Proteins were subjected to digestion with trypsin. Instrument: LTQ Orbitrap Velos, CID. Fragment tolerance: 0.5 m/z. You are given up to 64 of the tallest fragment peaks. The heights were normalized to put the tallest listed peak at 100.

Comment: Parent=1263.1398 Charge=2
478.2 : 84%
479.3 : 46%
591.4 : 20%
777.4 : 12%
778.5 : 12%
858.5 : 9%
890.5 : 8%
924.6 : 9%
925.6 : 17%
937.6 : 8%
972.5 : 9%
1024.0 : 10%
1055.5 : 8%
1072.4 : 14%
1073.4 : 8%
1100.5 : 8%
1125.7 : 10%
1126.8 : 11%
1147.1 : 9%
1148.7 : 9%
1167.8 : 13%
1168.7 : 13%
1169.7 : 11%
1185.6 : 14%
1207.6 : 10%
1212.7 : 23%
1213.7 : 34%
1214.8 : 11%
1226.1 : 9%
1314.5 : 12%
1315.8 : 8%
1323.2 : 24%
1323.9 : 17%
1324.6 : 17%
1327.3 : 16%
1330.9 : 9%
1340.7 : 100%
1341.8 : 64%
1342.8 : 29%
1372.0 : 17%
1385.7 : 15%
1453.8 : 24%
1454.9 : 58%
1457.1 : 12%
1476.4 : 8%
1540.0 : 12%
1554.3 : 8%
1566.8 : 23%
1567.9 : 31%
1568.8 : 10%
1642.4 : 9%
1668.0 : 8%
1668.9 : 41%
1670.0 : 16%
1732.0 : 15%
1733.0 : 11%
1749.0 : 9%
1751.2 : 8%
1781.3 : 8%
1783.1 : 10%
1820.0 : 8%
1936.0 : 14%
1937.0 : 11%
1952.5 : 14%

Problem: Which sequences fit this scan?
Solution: MVSAQGGNLTLIQSSNFWIPAYK
Chance of being right: 0.90

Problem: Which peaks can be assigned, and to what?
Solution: {"478.2": "y4", "591.4": "y5", "777.4": "y6", "924.6": "y7", "1125.7": "y9", "1212.7": "y10", "1340.7": "y11", "1453.8": "y12", "1566.8": "y13", "1668.0": "y14", "858.5": "b9", "1185.6": "b12", "1749.0": "b17", "1055.5": "b11-NH3", "1168.7": "b12-NH3", "1169.7": "b12-NH3 M+1", "1341.8": "y11 M+1"}

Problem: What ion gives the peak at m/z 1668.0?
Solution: That's y14 at m/z 1668.0, in other words the last 14 residues (TLIQSSNFWIPAYK), charge 1+.

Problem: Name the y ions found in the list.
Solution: y4, y5, y6, y7, y9, y10, y11, y12, y13 and y14.

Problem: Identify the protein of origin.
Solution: Pyrimidine-nucleoside phosphorylase (deoA, Q601A4, Mesomycoplasma hyopneumoniae), residues 310 to 332.

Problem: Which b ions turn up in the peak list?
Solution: b9, b12 and b17.